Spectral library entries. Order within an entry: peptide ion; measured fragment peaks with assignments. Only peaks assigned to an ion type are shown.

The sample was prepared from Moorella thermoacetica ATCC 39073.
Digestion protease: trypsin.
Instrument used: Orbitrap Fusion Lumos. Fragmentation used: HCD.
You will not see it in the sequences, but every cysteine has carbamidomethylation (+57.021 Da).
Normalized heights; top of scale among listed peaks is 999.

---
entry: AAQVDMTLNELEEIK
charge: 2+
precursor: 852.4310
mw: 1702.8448
mz: [271.140, 1335.651, 1334.654, 1088.585, 874.448, 143.082, 987.544, 147.113, 518.285, 1434.721, 1219.633, 129.103, 1433.712, 631.366, 130.087, 371.231, 357.179, 260.195, 343.161, 760.411, 372.177, 1317.630, 389.241, 330.113, 348.121, 342.213, 772.392, 346.180, 486.220, 370.208]
abundance: [999, 638, 592, 480, 475, 407, 384, 322, 317, 315, 302, 289, 244, 238, 237, 218, 213, 202, 176, 175, 168, 153, 143, 128, 117, 110, 93, 92, 90, 88]
assignment: ["b(3)", "y(11) 13C", "y(11)", "y(9)", "y(7)", "b(2)", "y(8)", "y(1)", "y(4)", "y(12) 13C", "y(10)", "y(1)-H2O", "y(12)", "y(5)", "y(1)-NH3", "y(3)-H2O", "internal LNE", "y(2)", "internal QVD", "y(6)", "internal ELE", "y(11)-NH3", "y(3)", "internal DMT-H2O", "internal DMT", "a(4)", "y(13)-H2O 2+", "internal MTL", "internal NELE", "b(4)"]
Confidence: 99%